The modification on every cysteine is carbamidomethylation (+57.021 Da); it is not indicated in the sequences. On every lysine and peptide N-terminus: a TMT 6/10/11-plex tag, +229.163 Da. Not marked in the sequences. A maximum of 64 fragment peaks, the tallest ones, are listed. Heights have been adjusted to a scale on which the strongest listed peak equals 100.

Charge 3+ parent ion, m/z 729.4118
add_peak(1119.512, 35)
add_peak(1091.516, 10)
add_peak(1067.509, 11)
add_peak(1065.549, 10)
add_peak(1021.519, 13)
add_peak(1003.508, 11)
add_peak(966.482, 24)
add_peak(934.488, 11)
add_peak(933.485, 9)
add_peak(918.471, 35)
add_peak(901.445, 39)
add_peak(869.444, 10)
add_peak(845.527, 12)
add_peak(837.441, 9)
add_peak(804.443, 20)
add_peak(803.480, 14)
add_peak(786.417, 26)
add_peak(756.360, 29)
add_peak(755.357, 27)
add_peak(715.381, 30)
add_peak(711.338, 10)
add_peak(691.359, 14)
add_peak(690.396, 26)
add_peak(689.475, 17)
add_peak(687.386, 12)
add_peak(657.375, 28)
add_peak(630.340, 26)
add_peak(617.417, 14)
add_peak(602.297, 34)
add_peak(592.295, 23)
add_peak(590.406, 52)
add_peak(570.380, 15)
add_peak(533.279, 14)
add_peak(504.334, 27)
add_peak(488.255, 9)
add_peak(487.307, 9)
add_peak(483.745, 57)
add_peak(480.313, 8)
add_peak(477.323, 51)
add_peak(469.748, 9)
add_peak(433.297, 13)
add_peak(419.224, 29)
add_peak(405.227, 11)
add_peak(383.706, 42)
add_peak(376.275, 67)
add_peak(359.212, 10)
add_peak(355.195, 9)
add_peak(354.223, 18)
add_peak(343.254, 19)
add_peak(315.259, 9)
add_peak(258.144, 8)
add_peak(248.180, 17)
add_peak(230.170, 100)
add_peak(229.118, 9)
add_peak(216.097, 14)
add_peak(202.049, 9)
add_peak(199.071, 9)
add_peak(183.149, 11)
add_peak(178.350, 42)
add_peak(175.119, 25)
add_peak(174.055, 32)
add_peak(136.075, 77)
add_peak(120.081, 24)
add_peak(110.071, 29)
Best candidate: IHGGDGAEVYIDLLQK
Reliability: confident, 99%
Modifications: only the fixed ones; Elemental formula: C93[13C]8H162N22[15N]2O29; Calculated monoisotopic mass: 2185.2149 Da; Precursor mass error: -0.6 ppm; Matched intensity: 38%; Bond coverage: 11 of 15; Protein match: Gamma-tubulin complex component 2 (Tubgcp2, Q921G8); Location: 19-34; Organism: Mus musculus
Annotated peaks:
  110.071 imm. H
  136.075 imm. Y
  230.170 whole tag
  315.259 a1
  343.254 b1
  355.195 b5 2+
  376.275 y1
  383.706 b6 2+
  419.224 b7 2+
  480.313 b2
  483.745 b8 2+
  487.307 y2-NH3
  504.334 y2
  533.279 b9 2+
  617.417 y3
  837.441 b7
  845.527 y5
  966.482 b8
  1065.549 b9

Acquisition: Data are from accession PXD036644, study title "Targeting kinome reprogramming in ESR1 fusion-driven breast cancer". Organisms in this study: Homo sapiens and Mus musculus. Sample details: material: patient-derived xenograft tumor; clinical group: ER-positive breast cancer; fraction: 05. Proteins were proteolysed with trypsin. These are HCD spectra acquired on LTQ Orbitrap.